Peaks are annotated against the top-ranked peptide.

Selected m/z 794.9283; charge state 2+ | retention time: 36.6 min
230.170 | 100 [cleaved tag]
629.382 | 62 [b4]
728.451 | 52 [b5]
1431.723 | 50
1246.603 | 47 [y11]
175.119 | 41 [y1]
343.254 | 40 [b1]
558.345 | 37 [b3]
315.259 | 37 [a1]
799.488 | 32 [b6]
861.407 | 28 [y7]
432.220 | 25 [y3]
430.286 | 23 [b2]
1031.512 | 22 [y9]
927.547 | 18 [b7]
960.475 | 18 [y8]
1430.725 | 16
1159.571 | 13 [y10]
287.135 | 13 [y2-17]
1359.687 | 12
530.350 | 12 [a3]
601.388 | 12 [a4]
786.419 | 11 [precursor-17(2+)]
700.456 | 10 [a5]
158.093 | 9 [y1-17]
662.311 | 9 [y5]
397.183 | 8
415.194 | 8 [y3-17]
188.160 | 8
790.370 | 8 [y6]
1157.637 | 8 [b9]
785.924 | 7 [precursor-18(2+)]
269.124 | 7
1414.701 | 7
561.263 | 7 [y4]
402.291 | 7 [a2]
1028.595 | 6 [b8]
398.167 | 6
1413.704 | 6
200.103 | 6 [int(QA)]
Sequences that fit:
#1 [TMT6plex]-LSQAVAQTEQER | near certain, 99%
Elemental formula: C63[13C]4H114N19[15N]O24; Calculated mass: 1587.8419 Da; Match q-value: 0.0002; Protein match: GH15104p1 (Dmel\CG42307, B7Z0C9); Taxon: Drosophila melanogaster; Order taken from the database: Q10-E11

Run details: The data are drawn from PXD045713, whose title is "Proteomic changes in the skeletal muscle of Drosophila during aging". The sample under study is from Drosophila melanogaster. The sample: run type: fraction series; strain: w1118; material: thorax (skeletal muscle), male; mixed conditions: age 1 week and 8 weeks; fraction: 15. Proteolysis: trypsin. Peptides were fragmented with HCD and the spectra were recorded on Orbitrap Fusion.